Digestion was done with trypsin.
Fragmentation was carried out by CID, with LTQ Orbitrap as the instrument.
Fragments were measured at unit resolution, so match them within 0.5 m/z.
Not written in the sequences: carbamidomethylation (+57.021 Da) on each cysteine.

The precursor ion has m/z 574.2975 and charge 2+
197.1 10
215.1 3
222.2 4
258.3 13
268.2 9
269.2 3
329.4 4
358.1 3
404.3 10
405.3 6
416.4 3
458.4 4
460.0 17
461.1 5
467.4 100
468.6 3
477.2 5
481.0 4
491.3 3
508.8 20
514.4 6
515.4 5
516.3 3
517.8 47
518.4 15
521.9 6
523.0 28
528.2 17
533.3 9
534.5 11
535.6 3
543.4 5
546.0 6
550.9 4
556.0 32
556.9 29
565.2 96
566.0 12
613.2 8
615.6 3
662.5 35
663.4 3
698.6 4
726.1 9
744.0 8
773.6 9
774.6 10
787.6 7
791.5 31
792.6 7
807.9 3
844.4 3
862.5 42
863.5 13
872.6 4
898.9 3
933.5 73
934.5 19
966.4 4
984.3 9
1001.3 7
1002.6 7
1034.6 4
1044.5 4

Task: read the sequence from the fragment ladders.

Neutral precursor mass: 1146.580 Da, from m/z 574.2975 at charge 2+.

Start at 19.018 (water plus a proton) and follow the y series from the C-terminus:
y 404.3: +385.3 = an open gap
y 533.3: +129.0 = E
y 662.5: +129.2 = E
y 791.5: +129.0 = E
y 862.5: +71.0 = A
y 933.5: +71.0 = A
y 1034.6: +101.1 = T
Spacing between the final y ion and MH+: 113.0 = L/I

Together the steps give LTAAEEE(385.3 Da), with each open stretch written as its mass. Leu and Ile weigh the same, so both are written L.

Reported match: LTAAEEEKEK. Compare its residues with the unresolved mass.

Gap 385.3 -> KEK (385.233)
The peptide's calculated mass is 1146.577 Da.

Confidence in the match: firm, 99%
Peak assignments:
404.3	y3
533.3	y4
662.5	y5
791.5	y6
862.5	y7
933.5	y8
467.4	y8(2+)
1034.6	y9
517.8	y9(2+)
215.1	b2
508.8	y9-H2O(2+)
197.1	b2-H2O
268.2	b3-H2O
258.3	a3
565.2	precursor-H2O(2+)
663.4	y5 isotope
792.6	y6 isotope
863.5	y7 isotope
934.5	y8 isotope